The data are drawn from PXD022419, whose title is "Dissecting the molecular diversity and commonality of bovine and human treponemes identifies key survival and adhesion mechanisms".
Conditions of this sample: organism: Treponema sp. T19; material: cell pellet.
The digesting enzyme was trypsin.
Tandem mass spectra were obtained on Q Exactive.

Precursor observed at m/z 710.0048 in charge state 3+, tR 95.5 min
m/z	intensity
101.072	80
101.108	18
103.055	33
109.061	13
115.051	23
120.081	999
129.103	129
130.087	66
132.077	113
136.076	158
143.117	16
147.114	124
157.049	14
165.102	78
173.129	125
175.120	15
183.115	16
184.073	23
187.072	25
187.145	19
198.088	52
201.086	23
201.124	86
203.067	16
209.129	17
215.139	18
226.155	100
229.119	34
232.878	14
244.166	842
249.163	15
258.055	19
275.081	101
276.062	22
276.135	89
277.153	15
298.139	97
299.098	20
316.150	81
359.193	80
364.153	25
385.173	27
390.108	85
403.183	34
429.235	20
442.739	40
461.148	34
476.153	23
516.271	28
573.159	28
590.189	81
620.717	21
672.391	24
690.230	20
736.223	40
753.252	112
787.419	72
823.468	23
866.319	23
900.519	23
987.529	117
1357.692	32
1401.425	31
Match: NC[+57.0215]DAEYLFQSIDSLIDPK
Certainty: 99%
Runners-up: nothing close
Precursor mass error: +4.5 ppm | Explained intensity: 83% | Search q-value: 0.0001 | Source protein: Nucleotidyl transferase domain-containing protein (HMPREF9195_01966, A0AA87TEI5) | Protein positions: 71-88
Annotation: Imm-F (120.081), y2 (244.166), Imm-Y (136.076), y1-H2O (129.103), internal-SI-CO (173.129), y1 (147.114), y9 (987.529), b6 (753.252), b2 (275.081), y2-H2O (226.155), internal-SID-H2O (298.139), internal-FQ (276.135), internal-SI (201.124), b3 (390.108), b5 (590.189), internal-SID (316.150), Imm-Q (101.072), y3 (359.193), y7 (787.419), y1-NH3 (130.087), b6-NH3 (736.223), b4 (461.148), internal-ID (229.119), internal-SIDS (403.183), b5-NH3 (573.159), internal-AEY (364.153), internal-DA (187.072), y6 (672.391), internal-AE (201.086), internal-IDSL (429.235), b2-NH3 (258.055), Imm-K (101.108), internal-DS (203.067), internal-YL (277.153)